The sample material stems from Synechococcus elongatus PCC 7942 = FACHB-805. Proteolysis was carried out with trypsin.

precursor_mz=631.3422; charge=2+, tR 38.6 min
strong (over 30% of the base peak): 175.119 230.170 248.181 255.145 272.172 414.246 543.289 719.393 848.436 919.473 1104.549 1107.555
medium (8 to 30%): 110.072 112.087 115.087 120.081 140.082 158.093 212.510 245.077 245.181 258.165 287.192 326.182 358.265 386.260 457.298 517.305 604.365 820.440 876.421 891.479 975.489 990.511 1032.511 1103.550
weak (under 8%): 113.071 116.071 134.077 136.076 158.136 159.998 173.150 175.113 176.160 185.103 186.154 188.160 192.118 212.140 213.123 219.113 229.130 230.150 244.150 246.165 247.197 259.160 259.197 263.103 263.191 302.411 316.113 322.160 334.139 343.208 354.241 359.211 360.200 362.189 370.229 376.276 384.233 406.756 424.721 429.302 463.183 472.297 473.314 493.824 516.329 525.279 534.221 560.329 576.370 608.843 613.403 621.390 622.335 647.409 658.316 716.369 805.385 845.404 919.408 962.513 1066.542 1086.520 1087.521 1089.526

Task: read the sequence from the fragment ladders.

Neutral precursor mass: 1260.670 Da, from m/z 631.3422 at charge 2+.

For the y series, read from the C-terminus and start from water plus a proton (19.018):
y1 175.119: +156.101 = R
y2 272.172: +97.053 = P
y3 343.208: +71.036 = A
y4 414.246: +71.038 = A
y5 543.289: +129.043 = E
y6 658.316: +115.027 = D
y7 805.385: +147.069 = F
y8 876.421: +71.036 = A
y9 975.489: +99.068 = V
Between the last y ion and the whole peptide (MH+): 286.19 = G with the terminal +229.16

b ions: N-terminus first, starting mass one proton (1.007):
b1 287.192: +286.185 = G with the terminal +229.16
b2 386.260: +99.068 = V
b3 457.298: +71.038 = A
b4 604.365: +147.067 = F
b5 719.393: +115.028 = D
b6 848.436: +129.043 = E
b7 919.473: +71.037 = A
b8 990.511: +71.038 = A
From the final b ion to the full peptide (MH+, water subtracted): 253.16 = possibly P + R

Assigned peptide (tmt)-GVAFDEAAPR, theoretical mass 1260.667 Da.

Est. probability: 99%
Annotation: 112.087 is imm R-17 | 120.081 is imm F | 158.093 is y1-17 | 175.119 is y1 | 219.113 is AF internal | 230.170 is whole tag | 245.077 is DE internal | 255.145 is y2-17 | 259.197 is a1 | 263.103 is FD internal | 272.172 is y2 | 287.192 is b1 | 316.113 is DEA internal | 326.182 is y3-17 | 334.139 is AFD internal | 343.208 is y3 | 358.265 is a2 | 386.260 is b2 | 414.246 is y4 | 429.302 is a3 | 457.298 is b3 | 463.183 is AFDE internal | 525.279 is y5-18 | 543.289 is y5 | 576.370 is a4 | 604.365 is b4 | 622.335 is prec-18^2+ | 658.316 is y6 | 719.393 is b5 | 805.385 is y7 | 820.440 is a6 | 848.436 is b6 | 876.421 is y8 | 891.479 is a7 | 919.473 is b7 | 962.513 is a8 | 975.489 is y9 | 990.511 is b8